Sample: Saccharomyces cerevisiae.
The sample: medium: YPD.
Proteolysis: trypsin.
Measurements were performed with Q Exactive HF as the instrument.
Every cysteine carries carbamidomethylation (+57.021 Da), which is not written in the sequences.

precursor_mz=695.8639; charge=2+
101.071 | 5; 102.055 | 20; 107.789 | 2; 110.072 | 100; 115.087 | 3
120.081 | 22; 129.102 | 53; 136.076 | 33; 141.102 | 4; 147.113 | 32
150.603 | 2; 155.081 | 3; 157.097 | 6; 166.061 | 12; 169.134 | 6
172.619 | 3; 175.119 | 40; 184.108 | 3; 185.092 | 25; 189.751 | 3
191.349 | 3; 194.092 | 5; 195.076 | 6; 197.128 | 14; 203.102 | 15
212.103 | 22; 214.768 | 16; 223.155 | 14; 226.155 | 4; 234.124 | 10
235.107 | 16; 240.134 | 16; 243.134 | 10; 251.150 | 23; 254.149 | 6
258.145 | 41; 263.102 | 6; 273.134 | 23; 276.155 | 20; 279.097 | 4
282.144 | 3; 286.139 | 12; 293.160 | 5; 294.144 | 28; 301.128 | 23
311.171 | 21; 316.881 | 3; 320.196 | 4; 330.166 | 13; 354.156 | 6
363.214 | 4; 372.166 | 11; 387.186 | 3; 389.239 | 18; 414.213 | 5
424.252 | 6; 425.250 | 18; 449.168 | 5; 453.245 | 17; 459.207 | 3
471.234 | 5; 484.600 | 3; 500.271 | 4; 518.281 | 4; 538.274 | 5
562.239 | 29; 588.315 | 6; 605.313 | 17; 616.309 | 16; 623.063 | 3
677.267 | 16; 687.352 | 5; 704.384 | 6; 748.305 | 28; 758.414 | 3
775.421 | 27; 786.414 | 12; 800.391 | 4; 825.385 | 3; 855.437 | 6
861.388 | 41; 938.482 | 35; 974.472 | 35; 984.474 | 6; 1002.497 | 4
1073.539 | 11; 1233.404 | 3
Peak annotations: 102.06 [immonium E]; 110.07 [immonium H]; 129.10 [y1-H2O]; 136.08 [immonium Y]; 147.11 [y1]; 185.09 [b2-H2O]; 203.10 [b2]; 258.15 [y2-H2O]; 276.16 [y2]; 330.17 [int SEL]; 372.17 [int HYA]; 387.19 [int AVSE]; 389.24 [y3]; 414.21 [int LHY]; 425.25 [a4]; 453.25 [b4]; 459.21 [int SELE]; 471.23 [int HYAV]; 500.27 [y4-H2O]; 518.28 [y4]; 538.27 [y9(2+)]; 588.32 [a5]; 605.31 [y5]; 616.31 [b5]; 687.35 [b6]; 704.38 [y6]; 758.41 [a7]; 775.42 [y7]; 786.41 [b7]; 855.44 [b8-H2O]; 938.48 [y8]; 984.47 [b9-H2O]; 1002.50 [b9]
Leading candidate: TTLHYAVSELEK
Certainty: 99%
PTMs: none
Formula: C62H99N15O21
Calculated mass: 1389.7140 Da
Mass error: -0.5 ppm
Bond coverage: 10 of 11
Residues whose order the peaks leave open: none